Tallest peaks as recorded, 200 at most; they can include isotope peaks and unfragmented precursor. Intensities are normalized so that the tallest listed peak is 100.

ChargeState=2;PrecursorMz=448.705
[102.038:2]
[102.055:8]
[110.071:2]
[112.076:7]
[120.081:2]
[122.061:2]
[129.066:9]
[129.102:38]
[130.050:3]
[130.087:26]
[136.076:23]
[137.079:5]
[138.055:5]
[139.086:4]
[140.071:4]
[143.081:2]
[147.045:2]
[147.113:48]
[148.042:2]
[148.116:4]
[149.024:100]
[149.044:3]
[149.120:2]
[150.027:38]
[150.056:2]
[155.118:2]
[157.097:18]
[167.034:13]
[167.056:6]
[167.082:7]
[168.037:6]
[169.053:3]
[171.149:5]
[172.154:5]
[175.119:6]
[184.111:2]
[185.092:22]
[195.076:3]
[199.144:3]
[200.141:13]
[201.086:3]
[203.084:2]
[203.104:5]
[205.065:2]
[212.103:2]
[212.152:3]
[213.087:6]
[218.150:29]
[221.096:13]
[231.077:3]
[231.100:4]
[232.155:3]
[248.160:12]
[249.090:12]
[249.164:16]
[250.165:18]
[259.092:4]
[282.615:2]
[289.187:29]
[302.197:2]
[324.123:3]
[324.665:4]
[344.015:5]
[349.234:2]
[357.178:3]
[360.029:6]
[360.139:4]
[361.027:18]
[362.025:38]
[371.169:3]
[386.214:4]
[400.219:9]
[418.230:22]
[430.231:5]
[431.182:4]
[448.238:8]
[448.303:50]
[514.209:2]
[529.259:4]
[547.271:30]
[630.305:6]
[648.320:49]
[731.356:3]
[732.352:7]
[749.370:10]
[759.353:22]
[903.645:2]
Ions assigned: 147.113 is y1 | 218.150 is y2 | 289.187 is y3 | 418.230 is y4 | 547.271 is y5 | 648.320 is y6 | 324.665 is y6++ | 749.370 is y7 | 249.090 is b2 | 129.102 is y1-H2O | 130.087 is y1-NH3 | 200.141 is y2-H2O | 400.219 is y4-H2O | 529.259 is y5-H2O | 630.305 is y6-H2O | 731.356 is y7-H2O | 185.092 is b2-CH4SO | 231.077 is b2-H2O | 221.096 is a2 | 360.139 is int. TEE | 102.055 is E immonium | 148.116 is y1 isotope
Peptide: M[+15.9949]TTEEAAK
Chance of being right: 99%
Modified residues: oxidation on M1; Formula: C35H61N9O16S; Theoretical neutral mass: 895.3957 Da; Matched intensity: 41%; Bond coverage: 7 of 7; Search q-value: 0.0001; Protein: Choline dehydrogenase (gbsB, P71017); Protein positions: 327-334; Measured neutral mass: 895.395 Da; Order not fixed by the main ion series: none

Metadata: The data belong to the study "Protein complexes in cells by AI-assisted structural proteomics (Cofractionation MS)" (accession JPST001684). The sample comes from Bacillus subtilis subsp. subtilis str. 168. Sample details: strain: 168. Digestion protease: trypsin. Measured on Q Exactive.